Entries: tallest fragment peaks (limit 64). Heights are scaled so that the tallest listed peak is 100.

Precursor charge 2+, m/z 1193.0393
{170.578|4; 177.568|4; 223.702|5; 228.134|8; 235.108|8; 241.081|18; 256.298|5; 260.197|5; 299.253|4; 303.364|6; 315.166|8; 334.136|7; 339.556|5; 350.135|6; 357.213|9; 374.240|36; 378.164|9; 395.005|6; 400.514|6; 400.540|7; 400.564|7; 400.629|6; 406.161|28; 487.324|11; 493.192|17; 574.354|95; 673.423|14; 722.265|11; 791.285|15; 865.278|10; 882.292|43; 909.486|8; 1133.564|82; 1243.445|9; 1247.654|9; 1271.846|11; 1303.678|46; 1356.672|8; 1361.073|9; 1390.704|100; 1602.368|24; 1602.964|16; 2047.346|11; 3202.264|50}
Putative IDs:
1. [Acetyl]-TDFSDNC[Carbamidomethyl]LSGLSDEEVSLNLK - secure
PTMs: acetylation on the N-terminus and carbamidomethylation on C7 | Theoretical neutral mass: 2384.0690 Da | Precursor mass error: -2.1 ppm | Matched intensity: 69% | Cleavages seen: 12 of 20 | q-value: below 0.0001 | Measured neutral mass: 2384.064 Da
Ions assigned: 228.134 int LN, 235.108 int FS, 241.081 b2-H2O, 260.197 y2, 315.166 int SLN, 350.135 int DFS, 357.213 y3-NH3, 374.240 y3, 378.164 a3, 406.161 b3, 487.324 y4, 493.192 b4, 574.354 y5, 673.423 y6, 722.265 b6, 882.292 b7, 1133.564 y10, 1303.678 y12, 1390.704 y13

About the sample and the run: This sample is of Schistosoma mansoni origin. Recorded for this sample: material: esophageal fragment of adult worm; time: adult, 45 days after mouse infection. Protease for the digest: trypsin. The mass spectrometer used for acquisition was Q Exactive HF.